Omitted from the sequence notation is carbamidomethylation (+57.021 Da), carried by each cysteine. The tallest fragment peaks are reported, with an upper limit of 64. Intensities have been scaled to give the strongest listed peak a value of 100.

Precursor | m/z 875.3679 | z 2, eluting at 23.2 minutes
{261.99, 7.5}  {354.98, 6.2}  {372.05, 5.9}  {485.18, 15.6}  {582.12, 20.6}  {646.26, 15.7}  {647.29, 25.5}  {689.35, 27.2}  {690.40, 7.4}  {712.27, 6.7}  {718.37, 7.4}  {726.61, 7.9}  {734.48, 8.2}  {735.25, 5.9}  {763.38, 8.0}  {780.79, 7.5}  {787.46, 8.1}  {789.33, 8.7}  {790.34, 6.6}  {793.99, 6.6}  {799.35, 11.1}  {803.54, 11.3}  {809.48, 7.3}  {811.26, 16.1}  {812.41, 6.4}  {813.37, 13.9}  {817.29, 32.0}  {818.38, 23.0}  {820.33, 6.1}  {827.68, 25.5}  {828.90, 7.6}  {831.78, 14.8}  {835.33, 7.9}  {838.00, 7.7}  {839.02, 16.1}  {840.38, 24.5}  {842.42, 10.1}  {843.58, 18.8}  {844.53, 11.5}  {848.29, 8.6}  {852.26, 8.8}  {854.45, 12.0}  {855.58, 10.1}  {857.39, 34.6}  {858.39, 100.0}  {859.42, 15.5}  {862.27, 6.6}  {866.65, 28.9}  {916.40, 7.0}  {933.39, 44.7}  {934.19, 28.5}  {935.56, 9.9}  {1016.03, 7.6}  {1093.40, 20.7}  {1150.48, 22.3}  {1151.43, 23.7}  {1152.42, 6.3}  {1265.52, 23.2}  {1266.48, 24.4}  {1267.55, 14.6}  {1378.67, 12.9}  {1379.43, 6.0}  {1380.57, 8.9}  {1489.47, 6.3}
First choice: GDAGALDGCPTQEDDTK (90%)
PTMs: only the fixed ones; Precursor error: +3.0 ppm; Matched intensity: 31%; Bonds covered: 6 of 16; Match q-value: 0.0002; Source protein: AHNAK nucleoprotein 2 (Ahnak2, A0A7N9VR94); Species: Mus musculus; Observed mass: 1748.721 Da; Stretches of unproven order: G1-A5, P10-T11, Q12-K17
Peak annotations:
m/z 735.25: y6+
m/z 933.39: y8+ +PT
m/z 1093.40: y9+ +C
m/z 1150.48: y10+ +G
m/z 1265.52: y11+ +D
m/z 1378.67: y12+ +L
m/z 372.05: b5+
m/z 485.18: b6+ +L
m/z 817.29: b9+ +DGC
m/z 718.37: y6-NH3+
m/z 916.40: y8-NH3+
m/z 838.00: y16-H2O++
m/z 582.12: b7-H2O+
m/z 799.35: b9-H2O+
m/z 789.33: y15++ or a9+
m/z 866.65: p-H2O++
m/z 934.19: y8+ M+1

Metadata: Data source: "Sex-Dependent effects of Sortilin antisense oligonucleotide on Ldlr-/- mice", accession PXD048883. The sample analysed here came from Mus musculus. The protease used was trypsin. Note that the data were acquired on Orbitrap Fusion Lumos with CID fragmentation. MS2 resolution: low (0.5 m/z tolerance).